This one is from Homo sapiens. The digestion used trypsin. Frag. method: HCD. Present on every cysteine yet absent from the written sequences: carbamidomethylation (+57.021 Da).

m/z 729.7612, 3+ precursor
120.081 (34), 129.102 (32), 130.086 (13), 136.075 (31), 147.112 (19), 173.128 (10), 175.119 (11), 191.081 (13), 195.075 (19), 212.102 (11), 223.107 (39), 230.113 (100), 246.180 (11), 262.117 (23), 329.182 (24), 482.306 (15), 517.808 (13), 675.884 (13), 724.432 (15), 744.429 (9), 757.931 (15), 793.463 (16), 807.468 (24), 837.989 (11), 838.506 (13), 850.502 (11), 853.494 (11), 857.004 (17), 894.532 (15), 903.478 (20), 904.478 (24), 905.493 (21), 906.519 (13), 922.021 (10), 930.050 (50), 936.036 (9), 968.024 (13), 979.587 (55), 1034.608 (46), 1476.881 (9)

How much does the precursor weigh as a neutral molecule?
2186.262 Da, where the mass equals 3 times (m/z − 1.00728).

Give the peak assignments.
b2 230.113, y17++ 979.587, y16++ 930.050, immonium F 120.081, y1-H2O 129.102, b3 329.182, y1 147.112, y6 724.432, y15++ 894.532, y4 482.306, y1-NH3 130.086, b12++ 675.884, b15++ 853.494, y2 246.180, b2-H2O 212.102, y14++ 837.989, y3++ 173.128, b16++ 922.021

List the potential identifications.
TQVAIVRHFGLQILEHVVK
ID confidence: 99%

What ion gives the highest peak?
Assignment for m/z 230.113: b2, i.e. the first 2 residues (TQ), charge 1+.